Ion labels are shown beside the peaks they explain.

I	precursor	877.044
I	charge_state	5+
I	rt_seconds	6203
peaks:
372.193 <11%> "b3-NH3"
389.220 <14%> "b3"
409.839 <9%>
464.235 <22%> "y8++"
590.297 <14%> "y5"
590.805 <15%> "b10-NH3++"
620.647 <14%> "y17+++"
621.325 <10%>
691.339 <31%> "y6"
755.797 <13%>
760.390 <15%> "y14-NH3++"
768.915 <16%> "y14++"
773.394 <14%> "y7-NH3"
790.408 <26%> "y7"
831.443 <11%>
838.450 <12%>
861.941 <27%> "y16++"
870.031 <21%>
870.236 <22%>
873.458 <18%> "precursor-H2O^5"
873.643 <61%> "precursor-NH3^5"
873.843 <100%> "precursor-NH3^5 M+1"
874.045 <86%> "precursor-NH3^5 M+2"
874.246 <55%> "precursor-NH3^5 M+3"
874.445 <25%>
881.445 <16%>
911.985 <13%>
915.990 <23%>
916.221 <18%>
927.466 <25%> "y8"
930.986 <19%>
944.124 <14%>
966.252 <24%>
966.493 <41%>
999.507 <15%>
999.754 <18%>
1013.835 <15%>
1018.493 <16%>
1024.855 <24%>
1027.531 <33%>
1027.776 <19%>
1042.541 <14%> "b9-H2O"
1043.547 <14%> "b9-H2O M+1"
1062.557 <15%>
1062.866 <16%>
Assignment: QFLMSDKPLHLEASLDKEIYYHGEPISVNVHVTNNTNK [60%]

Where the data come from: The sample derives from Mus musculus. Enzymatic digestion was performed using trypsin. Instrument = Orbitrap Exploris 480; fragmentation = HCD.